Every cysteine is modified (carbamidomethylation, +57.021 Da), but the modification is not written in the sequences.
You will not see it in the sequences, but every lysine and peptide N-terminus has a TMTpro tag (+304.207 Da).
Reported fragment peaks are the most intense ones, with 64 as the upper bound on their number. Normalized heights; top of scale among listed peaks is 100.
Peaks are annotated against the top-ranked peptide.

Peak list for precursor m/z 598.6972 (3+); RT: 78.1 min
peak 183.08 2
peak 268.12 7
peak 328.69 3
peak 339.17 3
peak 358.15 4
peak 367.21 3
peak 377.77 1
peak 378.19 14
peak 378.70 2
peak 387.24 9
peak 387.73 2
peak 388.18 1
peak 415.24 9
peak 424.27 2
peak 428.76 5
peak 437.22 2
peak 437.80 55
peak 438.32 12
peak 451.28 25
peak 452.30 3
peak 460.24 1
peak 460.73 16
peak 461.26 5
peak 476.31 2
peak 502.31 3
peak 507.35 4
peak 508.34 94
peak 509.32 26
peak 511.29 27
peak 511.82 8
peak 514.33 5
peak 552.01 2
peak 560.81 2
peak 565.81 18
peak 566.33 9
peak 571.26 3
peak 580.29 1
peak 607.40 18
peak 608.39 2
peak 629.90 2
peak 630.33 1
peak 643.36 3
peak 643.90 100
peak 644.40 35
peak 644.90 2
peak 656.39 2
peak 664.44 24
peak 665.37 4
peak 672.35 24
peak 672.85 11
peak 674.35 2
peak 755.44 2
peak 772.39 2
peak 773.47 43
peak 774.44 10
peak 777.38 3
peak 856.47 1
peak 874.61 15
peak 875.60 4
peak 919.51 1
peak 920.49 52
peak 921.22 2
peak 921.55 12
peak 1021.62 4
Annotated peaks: 451.28 = y1 | 508.34 = y2 | 607.40 = y3 | 664.44 = y4 | 777.38 = y5 | 874.61 = y6 | 437.80 = y6(2+) | 1021.62 = y7 | 511.29 = y7(2+) | 476.31 = b2 | 674.35 = b4 | 773.47 = b5 | 387.24 = b5(2+) | 920.49 = b6 | 460.73 = b6(2+) | 565.81 = b8(2+) | 643.90 = b10(2+) | 672.35 = b11(2+) | 755.44 = b5-H2O | 452.30 = y1 iso1 | 608.39 = y3 iso1 | 665.37 = y4 iso1 | 774.44 = b5 iso1 | 875.60 = y6 iso1
Leading candidate: GNPTVFPIGVGK
Confidence: firm, 99%
Modifications: only the fixed ones
Elemental formula: C71[13C]14H138N16[15N]4O21
Error: +0.1 ppm
Share of listed intensity explained: 72%

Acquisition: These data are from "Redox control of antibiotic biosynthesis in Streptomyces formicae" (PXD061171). The sample was sourced from Streptomyces formicae. The proteins were cleaved with trypsin. Spectra were recorded on Orbitrap Eclipse using CID fragmentation. Fragment m/z values are accurate only to about 0.5.